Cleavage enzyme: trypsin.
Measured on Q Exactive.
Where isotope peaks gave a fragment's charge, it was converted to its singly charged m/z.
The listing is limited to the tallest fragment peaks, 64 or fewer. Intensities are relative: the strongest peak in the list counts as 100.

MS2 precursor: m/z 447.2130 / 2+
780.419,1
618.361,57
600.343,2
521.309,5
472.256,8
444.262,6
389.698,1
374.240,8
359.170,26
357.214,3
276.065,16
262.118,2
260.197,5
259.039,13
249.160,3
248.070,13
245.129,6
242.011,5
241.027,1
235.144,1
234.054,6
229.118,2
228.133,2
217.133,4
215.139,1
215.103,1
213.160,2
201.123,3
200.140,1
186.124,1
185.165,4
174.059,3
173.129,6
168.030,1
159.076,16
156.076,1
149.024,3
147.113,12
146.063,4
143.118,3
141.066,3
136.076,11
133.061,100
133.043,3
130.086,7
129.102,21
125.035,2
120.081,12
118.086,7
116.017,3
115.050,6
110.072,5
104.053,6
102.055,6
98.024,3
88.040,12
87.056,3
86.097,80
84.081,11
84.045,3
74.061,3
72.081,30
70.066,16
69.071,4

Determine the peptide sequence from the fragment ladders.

For precursor m/z 447.2130 and charge 2+: neutral mass 892.411 Da.

y series | from C-terminus | start H2O + H+ (19.018):
y1 147.113: +128.095 = K
y2 260.197: +113.084 = L/I
y3 374.240: +114.043 = N
y4 521.309: +147.069 = F
y5 618.361: +97.052 = P
How far from the last y ion to MH+? 275.06 = a gap, perhaps C(+57.02) + D

Result: {275.06}PFNLK, incomplete where a mass is shown. I and L are not distinguished.

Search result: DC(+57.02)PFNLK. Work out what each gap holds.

The gap of 275.06 is DC(+57.02), calculated 275.058.
Whole peptide: calculated 892.411 Da, measured 892.411.

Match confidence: 0.99
What each peak is: [(70.066, "imm(P)"), (84.081, "imm(K-NH3)"), (86.097, "imm(L/I)"), (87.056, "imm(N)"), (88.040, "a1"), (120.081, "imm(F)"), (129.102, "y1-H2O"), (130.086, "y1-NH3"), (133.043, "imm(C(cam))"), (147.113, "y1"), (200.140, "internal-NL-CO"), (217.133, "internal-PF-CO"), (228.133, "internal-NL"), (245.129, "internal-PF"), (248.070, "a2"), (260.197, "y2"), (262.118, "internal-FN"), (276.065, "b2"), (357.214, "y3-NH3"), (359.170, "internal-PFN"), (374.240, "y3"), (389.698, "y6 2+"), (472.256, "internal-PFNL"), (521.309, "y4"), (618.361, "y5")]